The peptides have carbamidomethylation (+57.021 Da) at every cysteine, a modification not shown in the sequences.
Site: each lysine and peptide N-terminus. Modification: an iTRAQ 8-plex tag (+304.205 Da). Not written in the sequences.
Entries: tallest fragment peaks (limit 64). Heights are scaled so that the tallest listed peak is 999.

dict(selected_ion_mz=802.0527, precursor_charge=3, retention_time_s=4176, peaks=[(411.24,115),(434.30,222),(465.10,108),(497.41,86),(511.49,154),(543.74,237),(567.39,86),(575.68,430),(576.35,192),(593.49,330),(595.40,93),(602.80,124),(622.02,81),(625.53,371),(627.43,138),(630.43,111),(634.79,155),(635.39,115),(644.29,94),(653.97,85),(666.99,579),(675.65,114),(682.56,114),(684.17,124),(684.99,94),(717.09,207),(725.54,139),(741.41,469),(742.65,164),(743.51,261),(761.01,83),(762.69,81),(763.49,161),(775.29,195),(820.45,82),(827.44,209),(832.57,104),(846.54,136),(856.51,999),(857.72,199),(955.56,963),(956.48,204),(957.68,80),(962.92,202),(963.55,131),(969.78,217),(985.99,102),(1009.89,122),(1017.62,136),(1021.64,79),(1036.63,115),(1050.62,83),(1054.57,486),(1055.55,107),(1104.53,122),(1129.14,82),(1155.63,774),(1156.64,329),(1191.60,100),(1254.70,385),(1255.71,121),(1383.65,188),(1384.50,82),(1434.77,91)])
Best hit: LM[Oxidation]M[Oxidation]DGHEVTVVDNFFTGR - 0.99
Mods: oxidation on M2 and oxidation on M3; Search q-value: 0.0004
Matched peaks: 627.43 -> y5+, 741.41 -> y6+, 856.51 -> y7+, 955.56 -> y8+, 1054.57 -> y9+, 1155.63 -> y10+, 1254.70 -> y11+, 1383.65 -> y12+, 761.01 -> y13++, 827.44 -> b4+, 1021.64 -> b6+, 511.49 -> b6++, 575.68 -> b7++, 625.53 -> b8++, 725.54 -> b10++, 832.57 -> b12++, 962.92 -> b14++, 1036.63 -> b15++, 666.99 -> b9-H2O++, 956.48 -> y8+ M+1, 1055.55 -> y9+ M+1, 1156.64 -> y10+ M+1, 1255.71 -> y11+ M+1, 1384.50 -> y12+ M+1

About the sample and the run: The analysed material came from Rattus rattus. The sample: material: INS-1E insulinoma cells; strain: INS-1E. The protein sample was treated with trypsin for digestion. The spectra come from LTQ Orbitrap Velos, and fragmentation was by CID. Expect fragment mass errors of up to 0.5 m/z.